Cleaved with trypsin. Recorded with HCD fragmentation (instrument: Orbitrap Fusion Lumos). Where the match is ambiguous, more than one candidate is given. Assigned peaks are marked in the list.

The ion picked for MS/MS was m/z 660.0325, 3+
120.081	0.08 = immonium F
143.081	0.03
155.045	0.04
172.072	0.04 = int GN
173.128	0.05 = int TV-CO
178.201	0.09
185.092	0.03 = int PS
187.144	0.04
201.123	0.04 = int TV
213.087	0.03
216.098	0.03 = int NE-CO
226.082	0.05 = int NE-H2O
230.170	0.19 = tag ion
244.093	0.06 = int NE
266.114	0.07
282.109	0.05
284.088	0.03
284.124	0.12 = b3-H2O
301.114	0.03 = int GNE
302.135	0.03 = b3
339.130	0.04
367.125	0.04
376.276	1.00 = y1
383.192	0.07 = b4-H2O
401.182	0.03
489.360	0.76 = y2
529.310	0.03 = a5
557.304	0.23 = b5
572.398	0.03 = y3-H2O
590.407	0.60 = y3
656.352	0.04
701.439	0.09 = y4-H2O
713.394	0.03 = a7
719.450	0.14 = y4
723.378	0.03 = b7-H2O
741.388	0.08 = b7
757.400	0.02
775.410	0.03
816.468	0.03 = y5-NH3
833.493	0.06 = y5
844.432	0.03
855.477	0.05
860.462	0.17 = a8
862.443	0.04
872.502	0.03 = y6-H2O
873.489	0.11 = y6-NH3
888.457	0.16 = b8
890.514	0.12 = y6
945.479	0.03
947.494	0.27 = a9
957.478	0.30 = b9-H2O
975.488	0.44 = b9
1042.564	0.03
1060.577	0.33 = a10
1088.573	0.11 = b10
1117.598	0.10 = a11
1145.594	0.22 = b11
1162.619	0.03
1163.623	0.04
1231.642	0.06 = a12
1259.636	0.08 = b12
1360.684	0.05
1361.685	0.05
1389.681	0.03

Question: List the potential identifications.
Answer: [+42.0106]-ASTVRPSFSLGNETLK[+229.1629] [high, 99%]

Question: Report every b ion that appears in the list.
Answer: b3, b5, b7, b8, b9, b10, b11 and b12.

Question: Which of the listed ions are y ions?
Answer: y1, y2, y3, y4, y5 and y6.

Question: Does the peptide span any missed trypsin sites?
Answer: Count: 0.

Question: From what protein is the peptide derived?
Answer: Xaa-Pro dipeptidase (Pepd, Q11136), residues 2 to 17.